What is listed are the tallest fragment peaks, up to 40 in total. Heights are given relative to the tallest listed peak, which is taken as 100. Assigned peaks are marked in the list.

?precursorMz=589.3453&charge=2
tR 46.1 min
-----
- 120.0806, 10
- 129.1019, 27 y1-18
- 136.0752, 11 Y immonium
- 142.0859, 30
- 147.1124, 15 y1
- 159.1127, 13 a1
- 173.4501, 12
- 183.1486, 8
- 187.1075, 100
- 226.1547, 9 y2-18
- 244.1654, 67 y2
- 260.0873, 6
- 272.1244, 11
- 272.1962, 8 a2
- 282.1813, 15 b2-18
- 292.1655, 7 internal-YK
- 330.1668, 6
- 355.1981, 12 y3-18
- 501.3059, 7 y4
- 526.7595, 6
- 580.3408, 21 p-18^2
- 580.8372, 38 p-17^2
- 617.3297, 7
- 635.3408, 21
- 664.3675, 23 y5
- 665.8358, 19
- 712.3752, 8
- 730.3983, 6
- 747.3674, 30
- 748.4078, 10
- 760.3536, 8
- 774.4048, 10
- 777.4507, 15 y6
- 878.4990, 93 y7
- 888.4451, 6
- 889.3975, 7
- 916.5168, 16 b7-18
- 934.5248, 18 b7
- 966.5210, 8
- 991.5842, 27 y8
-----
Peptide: K[Carboxymethyl]ITIYKEPK [likely]

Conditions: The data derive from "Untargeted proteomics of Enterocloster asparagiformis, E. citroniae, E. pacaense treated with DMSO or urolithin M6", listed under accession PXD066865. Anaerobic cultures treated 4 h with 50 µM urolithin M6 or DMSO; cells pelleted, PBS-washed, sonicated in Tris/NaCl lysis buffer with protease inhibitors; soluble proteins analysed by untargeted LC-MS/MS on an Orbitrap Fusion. Sample conditions: material: cell lysate; treatment: vehicle (DMSO); time: 4 h. The proteins were cleaved with trypsin. The mass spectrometer was Orbitrap Fusion.